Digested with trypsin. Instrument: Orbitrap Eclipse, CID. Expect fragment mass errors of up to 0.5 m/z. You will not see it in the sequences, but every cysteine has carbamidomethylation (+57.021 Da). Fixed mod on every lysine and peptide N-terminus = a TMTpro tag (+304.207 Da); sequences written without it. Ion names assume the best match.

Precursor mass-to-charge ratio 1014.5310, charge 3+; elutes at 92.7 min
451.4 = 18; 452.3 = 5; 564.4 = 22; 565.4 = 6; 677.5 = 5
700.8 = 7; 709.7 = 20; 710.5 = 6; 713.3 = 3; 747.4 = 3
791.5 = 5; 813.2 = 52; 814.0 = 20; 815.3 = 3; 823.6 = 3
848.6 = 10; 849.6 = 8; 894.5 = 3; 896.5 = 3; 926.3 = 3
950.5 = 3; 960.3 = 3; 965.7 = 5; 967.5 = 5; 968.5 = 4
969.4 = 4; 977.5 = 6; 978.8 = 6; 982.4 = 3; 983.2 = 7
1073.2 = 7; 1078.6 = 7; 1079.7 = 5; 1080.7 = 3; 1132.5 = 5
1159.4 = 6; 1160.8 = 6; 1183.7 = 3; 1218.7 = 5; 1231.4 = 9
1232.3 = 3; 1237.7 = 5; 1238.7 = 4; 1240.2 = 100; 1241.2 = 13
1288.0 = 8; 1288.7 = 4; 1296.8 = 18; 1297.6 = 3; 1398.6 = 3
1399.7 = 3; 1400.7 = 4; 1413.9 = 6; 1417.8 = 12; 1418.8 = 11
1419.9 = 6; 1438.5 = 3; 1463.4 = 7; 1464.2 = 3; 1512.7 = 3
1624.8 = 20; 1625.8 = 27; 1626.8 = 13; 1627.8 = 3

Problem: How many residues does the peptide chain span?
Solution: The peptide is 21 residues long.

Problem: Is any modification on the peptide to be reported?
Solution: None.

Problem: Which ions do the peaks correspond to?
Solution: 451.4 -> y1 +K, 564.4 -> y2 +L, 677.5 -> y3 +L, 791.5 -> y4 +N, 848.6 -> y5 +G, 977.5 -> y6 +E, 1078.6 -> y7 +T, 1417.8 -> y10 +PEL, 709.7 -> y10^2, 747.4 -> b4, 894.5 -> b5 +F, 1237.7 -> b8 +DDL, 1624.8 -> b11 +CNL, 813.2 -> b11^2, 950.5 -> y14-H2O^2, 452.3 -> y1+i, 565.4 -> y2+i, 1079.7 -> y7+i, 1238.7 -> b8+i, 1418.8 -> y10+i

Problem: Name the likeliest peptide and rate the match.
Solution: QQADFDDLCNLPELTEGNLLK
Match probability: 0.99

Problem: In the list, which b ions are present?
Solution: b4, b5, b8 and b11.

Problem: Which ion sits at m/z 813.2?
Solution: Identity of m/z 813.2: b11^2 - the first 11 residues (QQADFDDLCNL), charge 2+.

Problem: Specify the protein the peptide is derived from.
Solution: Unconventional myosin-IXb (MYO9B, Q13459), residues 144 to 164.